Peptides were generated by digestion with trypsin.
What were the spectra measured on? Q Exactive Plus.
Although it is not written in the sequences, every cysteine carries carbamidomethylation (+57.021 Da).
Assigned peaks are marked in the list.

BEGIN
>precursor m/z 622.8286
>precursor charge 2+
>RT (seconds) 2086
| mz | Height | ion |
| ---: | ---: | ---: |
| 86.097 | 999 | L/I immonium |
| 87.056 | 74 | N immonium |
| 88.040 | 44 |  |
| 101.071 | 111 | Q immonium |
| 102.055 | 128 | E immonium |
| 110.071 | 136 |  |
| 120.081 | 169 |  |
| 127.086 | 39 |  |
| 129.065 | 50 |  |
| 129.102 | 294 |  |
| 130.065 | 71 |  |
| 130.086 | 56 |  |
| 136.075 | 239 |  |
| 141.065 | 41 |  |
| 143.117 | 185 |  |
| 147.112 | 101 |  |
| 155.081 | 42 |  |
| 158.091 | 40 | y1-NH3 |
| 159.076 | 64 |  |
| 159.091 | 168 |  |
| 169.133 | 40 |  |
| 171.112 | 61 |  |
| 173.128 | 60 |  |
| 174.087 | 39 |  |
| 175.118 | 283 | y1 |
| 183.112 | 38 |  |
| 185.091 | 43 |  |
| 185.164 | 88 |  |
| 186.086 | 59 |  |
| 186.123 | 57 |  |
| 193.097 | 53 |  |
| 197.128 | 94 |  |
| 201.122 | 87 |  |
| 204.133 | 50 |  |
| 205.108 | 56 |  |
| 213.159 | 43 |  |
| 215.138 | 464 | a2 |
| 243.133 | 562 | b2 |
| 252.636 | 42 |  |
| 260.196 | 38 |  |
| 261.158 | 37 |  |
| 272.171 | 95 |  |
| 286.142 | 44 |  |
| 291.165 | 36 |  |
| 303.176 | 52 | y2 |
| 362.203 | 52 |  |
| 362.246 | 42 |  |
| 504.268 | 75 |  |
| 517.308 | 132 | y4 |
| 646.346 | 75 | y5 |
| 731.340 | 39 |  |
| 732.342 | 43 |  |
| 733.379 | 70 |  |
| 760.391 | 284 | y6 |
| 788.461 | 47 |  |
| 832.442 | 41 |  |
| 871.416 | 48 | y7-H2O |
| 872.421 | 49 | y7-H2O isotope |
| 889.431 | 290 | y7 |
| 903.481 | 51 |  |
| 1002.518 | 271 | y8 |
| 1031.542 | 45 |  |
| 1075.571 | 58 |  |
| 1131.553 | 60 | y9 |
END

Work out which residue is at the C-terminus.
R = arginine.

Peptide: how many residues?
The peptide is 10 residues long.

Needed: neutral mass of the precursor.
Evaluating 2 × (m/z − 1.00728) gives 1243.643 Da.

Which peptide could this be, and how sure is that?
{"LEIENETLQR": "99%"}

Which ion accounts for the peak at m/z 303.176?
It is y2 at m/z 303.176: the last 2 residues (QR), charge 1+.

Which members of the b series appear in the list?
b2.

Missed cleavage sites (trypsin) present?
There are none.

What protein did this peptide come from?
Calponin-homology (CH) domain-containing protein (PHATRDRAFT_45285, B7FX51), residues 436 to 445.